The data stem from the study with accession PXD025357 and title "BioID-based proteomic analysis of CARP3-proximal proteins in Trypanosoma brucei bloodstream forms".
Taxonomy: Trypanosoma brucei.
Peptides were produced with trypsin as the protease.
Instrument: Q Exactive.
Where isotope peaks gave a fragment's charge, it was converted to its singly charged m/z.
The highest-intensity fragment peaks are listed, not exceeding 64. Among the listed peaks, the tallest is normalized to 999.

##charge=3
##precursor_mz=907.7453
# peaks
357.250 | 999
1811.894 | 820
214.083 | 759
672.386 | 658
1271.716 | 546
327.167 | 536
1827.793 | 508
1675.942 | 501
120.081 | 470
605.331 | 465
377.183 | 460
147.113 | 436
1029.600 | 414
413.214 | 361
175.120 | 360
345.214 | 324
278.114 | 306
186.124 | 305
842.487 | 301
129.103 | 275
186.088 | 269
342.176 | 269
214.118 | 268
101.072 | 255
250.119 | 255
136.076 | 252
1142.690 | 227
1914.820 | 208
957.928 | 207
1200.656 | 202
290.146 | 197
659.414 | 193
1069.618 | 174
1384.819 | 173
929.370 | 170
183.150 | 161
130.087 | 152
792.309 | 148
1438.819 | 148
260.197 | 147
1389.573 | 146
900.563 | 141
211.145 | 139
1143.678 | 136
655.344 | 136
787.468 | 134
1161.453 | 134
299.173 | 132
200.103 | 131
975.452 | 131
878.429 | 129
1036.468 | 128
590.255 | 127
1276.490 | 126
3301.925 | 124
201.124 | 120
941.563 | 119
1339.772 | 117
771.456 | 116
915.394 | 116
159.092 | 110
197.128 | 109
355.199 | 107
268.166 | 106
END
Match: ATLSFMGVSPQNVLDTMHSDNADDR
Confidence: 90%
Molecular formula: C112H177N33O42S2; Monoisotopic mass: 2720.2170 Da; Mass error: -1.1 ppm; Matched intensity: 19%; Bond coverage: 10 of 24; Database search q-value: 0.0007; Source protein: START domain-containing protein (Tb10.70.4930, Q38BX2); Species: Trypanosoma brucei; Order not fixed by the main ion series: A1-V8, P10-V13, T16-M17, S19-D20, N21-D23
Identified fragments:
- 175.120: y1
- 290.146: y2
- 590.255: y5
- 792.309: y7
- 929.370: y8
- 1161.453: y10
- 1276.490: y11
- 1389.573: y12
- 1827.793: y16
- 1914.820: y17
- 957.928: y17++
- 268.166: b3-H2O
- 355.199: b4-H2O
- 101.072: imm. Q
- 120.081: imm. F